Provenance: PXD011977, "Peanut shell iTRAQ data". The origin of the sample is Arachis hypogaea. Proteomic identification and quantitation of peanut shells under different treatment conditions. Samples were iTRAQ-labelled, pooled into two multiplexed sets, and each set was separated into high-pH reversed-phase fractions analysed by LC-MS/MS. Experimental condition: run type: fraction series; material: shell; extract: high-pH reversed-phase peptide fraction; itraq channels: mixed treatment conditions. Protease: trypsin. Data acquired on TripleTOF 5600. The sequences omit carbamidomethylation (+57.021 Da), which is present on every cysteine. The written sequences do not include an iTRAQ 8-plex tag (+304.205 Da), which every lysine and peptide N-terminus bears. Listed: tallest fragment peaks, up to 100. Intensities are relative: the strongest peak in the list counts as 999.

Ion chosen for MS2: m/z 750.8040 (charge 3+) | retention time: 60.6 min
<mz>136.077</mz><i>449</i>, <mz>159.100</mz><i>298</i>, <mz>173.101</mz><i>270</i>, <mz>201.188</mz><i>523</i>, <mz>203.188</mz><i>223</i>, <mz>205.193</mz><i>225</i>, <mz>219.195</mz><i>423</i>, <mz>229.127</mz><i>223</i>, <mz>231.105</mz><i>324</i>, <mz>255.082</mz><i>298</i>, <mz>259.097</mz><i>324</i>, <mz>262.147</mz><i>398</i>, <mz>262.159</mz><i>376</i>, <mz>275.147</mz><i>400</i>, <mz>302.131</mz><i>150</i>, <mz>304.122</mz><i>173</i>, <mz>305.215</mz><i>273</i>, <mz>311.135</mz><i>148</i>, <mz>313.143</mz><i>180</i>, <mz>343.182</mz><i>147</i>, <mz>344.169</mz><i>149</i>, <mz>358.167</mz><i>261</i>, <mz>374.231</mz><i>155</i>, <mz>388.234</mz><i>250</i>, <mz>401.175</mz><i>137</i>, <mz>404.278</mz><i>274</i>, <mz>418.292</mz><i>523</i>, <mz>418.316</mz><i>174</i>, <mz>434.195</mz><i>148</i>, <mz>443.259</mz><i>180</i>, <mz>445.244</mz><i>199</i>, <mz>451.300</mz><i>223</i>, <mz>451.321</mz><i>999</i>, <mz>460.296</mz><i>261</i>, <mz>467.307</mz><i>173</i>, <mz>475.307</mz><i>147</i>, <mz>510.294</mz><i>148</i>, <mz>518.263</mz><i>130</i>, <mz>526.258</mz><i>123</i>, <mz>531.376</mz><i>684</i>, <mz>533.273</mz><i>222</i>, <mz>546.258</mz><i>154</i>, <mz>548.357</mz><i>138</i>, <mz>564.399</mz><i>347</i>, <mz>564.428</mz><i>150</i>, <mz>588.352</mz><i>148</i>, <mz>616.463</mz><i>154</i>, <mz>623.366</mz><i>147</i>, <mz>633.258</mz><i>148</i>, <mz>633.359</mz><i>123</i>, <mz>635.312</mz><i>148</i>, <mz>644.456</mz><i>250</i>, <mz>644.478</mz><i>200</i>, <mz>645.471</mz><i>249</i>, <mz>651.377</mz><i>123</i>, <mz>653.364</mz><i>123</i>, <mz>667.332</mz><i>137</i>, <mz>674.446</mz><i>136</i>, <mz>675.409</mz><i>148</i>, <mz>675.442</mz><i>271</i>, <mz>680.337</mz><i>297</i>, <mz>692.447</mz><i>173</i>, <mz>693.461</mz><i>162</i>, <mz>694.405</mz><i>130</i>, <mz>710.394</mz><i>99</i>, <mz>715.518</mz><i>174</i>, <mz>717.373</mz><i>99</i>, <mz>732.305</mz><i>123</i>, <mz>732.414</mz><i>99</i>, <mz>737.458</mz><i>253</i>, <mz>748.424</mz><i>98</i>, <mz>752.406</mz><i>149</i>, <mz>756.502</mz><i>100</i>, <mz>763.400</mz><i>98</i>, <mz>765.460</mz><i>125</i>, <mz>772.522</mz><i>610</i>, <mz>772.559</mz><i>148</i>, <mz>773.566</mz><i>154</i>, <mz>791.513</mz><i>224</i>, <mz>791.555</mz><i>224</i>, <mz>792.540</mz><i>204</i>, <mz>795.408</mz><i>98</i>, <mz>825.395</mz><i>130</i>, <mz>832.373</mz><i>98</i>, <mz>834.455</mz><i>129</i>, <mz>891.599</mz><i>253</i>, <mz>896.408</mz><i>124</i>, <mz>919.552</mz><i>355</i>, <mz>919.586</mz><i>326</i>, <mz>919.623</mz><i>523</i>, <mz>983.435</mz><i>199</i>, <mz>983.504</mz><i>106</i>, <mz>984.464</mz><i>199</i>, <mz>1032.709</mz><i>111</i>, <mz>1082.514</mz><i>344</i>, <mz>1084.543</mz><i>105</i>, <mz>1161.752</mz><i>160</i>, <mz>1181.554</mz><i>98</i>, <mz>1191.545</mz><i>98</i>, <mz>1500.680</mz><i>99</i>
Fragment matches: y1 451.321; b2 531.376; b5 772.522; b1 418.292; y2 564.399; b6 919.586; y3-NH3 675.442; b3 644.456; y4 791.513; y3 692.447; a3 616.463; y3-H2O 674.446
Top hit: LLLAGFIEAQVVQLK (confidence 0.99)
PTMs: only the fixed ones
Molecular formula: C92[13C]14H180N24[15N]2O26
Calculated mass: 2249.3972 Da
Error: -3.1 ppm
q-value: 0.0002
Organism: Arachis hypogaea
Observed mass: 2249.390 Da